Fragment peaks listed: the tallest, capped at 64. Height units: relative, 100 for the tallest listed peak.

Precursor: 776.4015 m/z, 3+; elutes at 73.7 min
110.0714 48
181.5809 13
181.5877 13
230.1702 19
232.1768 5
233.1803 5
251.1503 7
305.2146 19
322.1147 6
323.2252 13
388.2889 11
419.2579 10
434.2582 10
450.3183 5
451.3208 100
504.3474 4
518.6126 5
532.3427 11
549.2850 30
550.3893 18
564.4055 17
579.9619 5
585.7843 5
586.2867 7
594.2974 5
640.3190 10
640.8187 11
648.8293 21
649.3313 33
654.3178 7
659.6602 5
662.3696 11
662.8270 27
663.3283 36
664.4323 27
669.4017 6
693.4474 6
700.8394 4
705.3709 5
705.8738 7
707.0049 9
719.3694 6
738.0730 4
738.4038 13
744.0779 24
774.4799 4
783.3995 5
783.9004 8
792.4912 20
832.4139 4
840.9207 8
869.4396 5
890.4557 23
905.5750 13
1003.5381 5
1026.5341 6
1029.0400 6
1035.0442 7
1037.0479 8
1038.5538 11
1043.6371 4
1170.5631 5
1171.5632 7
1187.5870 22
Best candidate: (tmtpro)-EDLNNIS(ph)DHLQNVK(tmtpro) (confident, 99%)
PTMs: a TMTpro tag on the N-terminus, phosphorylation on S7 and a TMTpro tag on K14 | Theoretical neutral mass: 2326.1815 Da | Precursor error: +0.5 ppm | Bonds covered: 10 of 13 | Neutral mass: 2326.183 Da | Order not fixed by the main ion series: S7-H9
Fragment ions:
imm(H): 110.0714
internal HL: 251.1503
intact tag: 305.2146
b1: 434.2582
y1: 451.3208
b2: 549.2850
y2: 550.3893
y8-NH3++: 654.3178
b3: 662.3696
y3: 664.4323
y9++: 719.3694
y4-H2O: 774.4799
b11-H3PO4++: 783.3995
b11-H3PO4++ iso1: 783.9004
y4: 792.4912
b5: 890.4557
y5: 905.5750
b6: 1003.5381
b8-H3PO4: 1187.5870

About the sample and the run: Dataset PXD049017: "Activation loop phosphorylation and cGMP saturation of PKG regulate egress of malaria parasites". Sample species: Plasmodium falciparum 3D7. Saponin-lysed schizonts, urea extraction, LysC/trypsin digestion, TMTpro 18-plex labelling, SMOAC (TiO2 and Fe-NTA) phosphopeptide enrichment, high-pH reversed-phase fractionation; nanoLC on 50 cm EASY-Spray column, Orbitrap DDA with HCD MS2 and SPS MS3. Sample conditions: strain: 3D7; material: schizonts; treatment: compound 2 for 2 h then washout for 15 min; extract: phosphopeptides (SMOAC TiO2 and Fe-NTA), high pH reversed-phase fraction; tmt mix: PKG-GFP control, pkg T695A and pkg T695E lines (rapamycin treated), 3 biological x 2 technical replicates; fraction: 4. Digest: trypsin. Data were collected with HCD fragmentation on Orbitrap Eclipse.